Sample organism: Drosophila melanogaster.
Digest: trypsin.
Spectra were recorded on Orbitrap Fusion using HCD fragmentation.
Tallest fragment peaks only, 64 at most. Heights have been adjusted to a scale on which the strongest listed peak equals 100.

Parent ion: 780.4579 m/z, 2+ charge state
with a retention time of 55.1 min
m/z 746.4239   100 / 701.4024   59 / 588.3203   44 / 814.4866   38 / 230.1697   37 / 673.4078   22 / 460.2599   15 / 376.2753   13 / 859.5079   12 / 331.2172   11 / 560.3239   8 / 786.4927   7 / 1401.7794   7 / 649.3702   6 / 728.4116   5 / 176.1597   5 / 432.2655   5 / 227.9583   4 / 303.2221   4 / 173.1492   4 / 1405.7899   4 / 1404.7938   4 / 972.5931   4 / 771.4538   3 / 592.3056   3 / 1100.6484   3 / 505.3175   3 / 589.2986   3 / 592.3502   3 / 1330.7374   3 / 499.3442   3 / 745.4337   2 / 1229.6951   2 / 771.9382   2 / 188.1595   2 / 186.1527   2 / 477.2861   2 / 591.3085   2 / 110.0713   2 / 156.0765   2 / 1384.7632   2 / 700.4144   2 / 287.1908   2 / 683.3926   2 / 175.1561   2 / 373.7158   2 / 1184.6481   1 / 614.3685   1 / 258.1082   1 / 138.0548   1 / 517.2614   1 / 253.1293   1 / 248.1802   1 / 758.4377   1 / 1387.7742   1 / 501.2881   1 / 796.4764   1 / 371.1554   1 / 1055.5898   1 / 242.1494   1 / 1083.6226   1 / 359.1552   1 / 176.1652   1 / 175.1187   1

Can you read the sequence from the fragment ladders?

A precursor at m/z 780.4579 with charge 2+ means a neutral mass of 1558.901 Da.

y ladder as read from the C-terminus, with water plus a proton (19.018) as the base:
y1 376.2753: +357.2575 = K(+229.16)
y2 505.3175: +129.0422 = maybe E
y3 592.3502: +87.0327 = S
y4 649.3702: +57.0200 = G
y5 746.4239: +97.0537 = P
y6 859.5079: +113.0840 = L/I
y7 972.5931: +113.0852 = L/I
y8 1100.6484: +128.0553 = Q
y9 1229.6951: +129.0467 = E
MH+ exceeds the last y ion by 330.21, corresponding to T with the terminal +229.16

b ions, from the N-terminus, starting at a proton (1.007):
b1 331.2172: +330.2099 = T with the terminal +229.16
b2 460.2599: +129.0427 = E
b3 588.3203: +128.0604 = Q
b4 701.4024: +113.0821 = L/I
b5 814.4866: +113.0842 = L/I
b? 1055.5898: +241.1032 = an unread stretch
(MH+ - H2O) less the final b ion: 486.31 = a gap that may be E + K(+229.16) (this step gives no order)

So far the sequence reads (tmt)-TEQLLPGS<129.0422>K(tmt), with masses in place of the unread parts. Read L as L or I.

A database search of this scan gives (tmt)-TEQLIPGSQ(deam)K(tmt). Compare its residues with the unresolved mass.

Q(deam) weighs 129.043, for the gap of 129.0422.
The whole peptide comes to 1558.897 Da, against 1558.901 measured.

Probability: 99%
Ion assignments: 230.1697 is cleaved tag | 242.1494 is int. QL | 258.1082 is int. EQ | 303.2221 is a1 | 331.2172 is b1 | 371.1554 is int. PGSQ(deam) | 373.7158 is y5++ | 376.2753 is y1 | 432.2655 is a2 | 460.2599 is b2 | 505.3175 is y2 | 560.3239 is a3 | 588.3203 is b3 | 592.3502 is y3 | 649.3702 is y4 | 673.4078 is a4 | 683.3926 is b4-H2O | 701.4024 is b4 | 728.4116 is y5-H2O | 746.4239 is y5 | 771.4538 is prec-H2O++ | 771.9382 is prec-NH3++ | 786.4927 is a5 | 796.4764 is b5-H2O | 814.4866 is b5 | 859.5079 is y6 | 972.5931 is y7 | 1055.5898 is b8 | 1083.6226 is y8-NH3 | 1100.6484 is y8 | 1229.6951 is y9